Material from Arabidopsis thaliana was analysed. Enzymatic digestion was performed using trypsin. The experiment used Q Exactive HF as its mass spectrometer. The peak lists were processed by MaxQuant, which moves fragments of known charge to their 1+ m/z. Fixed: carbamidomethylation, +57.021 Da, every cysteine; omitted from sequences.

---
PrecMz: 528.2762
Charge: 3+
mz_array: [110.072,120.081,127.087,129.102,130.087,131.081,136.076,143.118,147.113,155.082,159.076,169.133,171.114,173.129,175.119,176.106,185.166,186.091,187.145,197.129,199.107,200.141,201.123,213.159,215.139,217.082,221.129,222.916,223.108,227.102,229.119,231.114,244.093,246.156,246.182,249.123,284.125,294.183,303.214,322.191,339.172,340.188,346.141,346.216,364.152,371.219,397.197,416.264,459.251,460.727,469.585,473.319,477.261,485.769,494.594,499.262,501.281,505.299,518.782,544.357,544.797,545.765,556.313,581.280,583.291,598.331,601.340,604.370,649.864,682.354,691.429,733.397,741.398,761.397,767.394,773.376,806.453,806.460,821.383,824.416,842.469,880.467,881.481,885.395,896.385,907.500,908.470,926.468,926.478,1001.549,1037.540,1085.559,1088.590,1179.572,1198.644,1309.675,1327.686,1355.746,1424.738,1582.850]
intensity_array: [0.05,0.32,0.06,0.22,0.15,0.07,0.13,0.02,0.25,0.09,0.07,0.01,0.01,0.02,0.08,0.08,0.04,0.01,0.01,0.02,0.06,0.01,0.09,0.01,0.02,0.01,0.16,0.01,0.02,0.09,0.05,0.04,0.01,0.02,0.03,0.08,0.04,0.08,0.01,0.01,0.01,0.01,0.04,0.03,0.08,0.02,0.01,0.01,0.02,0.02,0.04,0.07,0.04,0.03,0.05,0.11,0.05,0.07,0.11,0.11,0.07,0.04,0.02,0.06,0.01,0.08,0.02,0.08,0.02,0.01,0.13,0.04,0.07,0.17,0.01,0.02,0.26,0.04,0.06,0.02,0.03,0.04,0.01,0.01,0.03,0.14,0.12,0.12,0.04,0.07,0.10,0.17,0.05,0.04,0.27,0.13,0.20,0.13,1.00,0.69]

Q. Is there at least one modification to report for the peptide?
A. Nope.

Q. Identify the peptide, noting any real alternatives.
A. TGPELDQTHVSTAVK
Chance of being right: 0.90
Could also be: TGPEIDQTHVSTAVK (0.10)
The sequence fits with Ile and with Leu.

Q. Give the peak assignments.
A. H immonium = 110.072; y1-H2O = 129.102; y1-NH3 = 130.087; a2 = 131.081; y1 = 147.113; b2 = 159.076; y4-NH3²⁺ = 201.123; y2 = 246.182; internal GPE = 284.125; internal PEL = 340.188; y7²⁺ = 371.219; y9-NH3²⁺ = 477.261; y9²⁺ = 485.769; y14³⁺ = 494.594; y5 = 505.299; y6 = 604.370; y8 = 842.469; y10 = 1085.559; y11 = 1198.644; y12-H2O = 1309.675; y12 = 1327.686; y13 = 1424.738